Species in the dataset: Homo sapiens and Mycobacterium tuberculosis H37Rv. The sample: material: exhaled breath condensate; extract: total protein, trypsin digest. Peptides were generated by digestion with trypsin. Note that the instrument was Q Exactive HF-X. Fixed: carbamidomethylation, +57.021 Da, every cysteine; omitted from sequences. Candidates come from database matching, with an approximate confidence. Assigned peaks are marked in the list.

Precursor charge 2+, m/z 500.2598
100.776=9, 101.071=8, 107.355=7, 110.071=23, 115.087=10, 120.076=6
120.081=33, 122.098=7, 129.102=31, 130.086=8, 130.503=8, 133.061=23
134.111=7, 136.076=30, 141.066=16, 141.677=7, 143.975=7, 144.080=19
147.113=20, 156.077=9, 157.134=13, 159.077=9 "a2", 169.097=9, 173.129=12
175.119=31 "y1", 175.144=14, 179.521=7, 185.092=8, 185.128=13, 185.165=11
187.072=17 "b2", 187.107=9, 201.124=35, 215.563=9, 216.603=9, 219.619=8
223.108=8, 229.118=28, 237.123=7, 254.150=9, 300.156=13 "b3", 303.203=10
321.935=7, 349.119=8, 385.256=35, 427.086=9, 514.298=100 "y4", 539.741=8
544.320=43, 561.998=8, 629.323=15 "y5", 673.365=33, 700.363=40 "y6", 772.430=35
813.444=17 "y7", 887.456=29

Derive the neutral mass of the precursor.
Evaluating 2 × (m/z − 1.00728) gives 998.505 Da.

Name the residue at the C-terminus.
R (arginine).

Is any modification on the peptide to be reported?
Nope.

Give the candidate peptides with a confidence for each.
ADIADPLER
Probability correct: 0.98

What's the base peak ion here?
Assignment for m/z 514.298: y4, i.e. the last 4 residues (PLER), charge 1+.

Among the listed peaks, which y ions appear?
y1, y4, y5, y6 and y7.